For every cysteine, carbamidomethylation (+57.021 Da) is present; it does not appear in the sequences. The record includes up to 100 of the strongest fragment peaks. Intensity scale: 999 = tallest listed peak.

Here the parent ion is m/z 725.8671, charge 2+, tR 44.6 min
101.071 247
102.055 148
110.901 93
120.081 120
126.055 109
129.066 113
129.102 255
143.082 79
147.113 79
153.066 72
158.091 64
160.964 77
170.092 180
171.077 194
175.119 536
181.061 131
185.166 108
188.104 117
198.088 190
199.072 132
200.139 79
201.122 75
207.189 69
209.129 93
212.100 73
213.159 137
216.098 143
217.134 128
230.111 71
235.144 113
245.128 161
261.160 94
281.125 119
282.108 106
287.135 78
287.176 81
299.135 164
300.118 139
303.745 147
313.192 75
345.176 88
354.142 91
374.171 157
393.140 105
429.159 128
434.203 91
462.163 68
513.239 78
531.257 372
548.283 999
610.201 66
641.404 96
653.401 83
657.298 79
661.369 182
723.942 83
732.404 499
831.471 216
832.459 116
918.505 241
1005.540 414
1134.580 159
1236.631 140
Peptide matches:
1. QSTESSVAIPFER - probable, 90%
PTMs: none; Molecular formula: C62H99N17O23; Error: +6.7 ppm; Bond coverage: 9 of 12; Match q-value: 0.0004; Residues whose order the peaks leave open: Q1-S2, P10-E12
Identified fragments:
a1 101.071
E immonium 102.055
F immonium 120.081
y1-NH3 158.091
y1 175.119
a2 188.104
b2-H2O 198.088
b2-NH3 199.072
b2 216.098
internal PF-CO 217.134
internal PF 245.128
y2-NH3 287.135
b3-H2O 299.135
b3-NH3 300.118
internal SSVA 345.176
internal PFE 374.171
b4-NH3 429.159
y3-NH3 434.203
y4-NH3 531.257
y4 548.283
y5 661.369
y6 732.404
y7 831.471
y8 918.505
y9 1005.540
y10 1134.580

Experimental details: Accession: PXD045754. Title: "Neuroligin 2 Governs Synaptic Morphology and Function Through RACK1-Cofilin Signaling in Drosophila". Biological source: Drosophila melanogaster. Recorded for this sample: extract: affinity pull-down. The proteins had been digested by trypsin. Fragmentation was carried out by HCD, with Q Exactive as the instrument.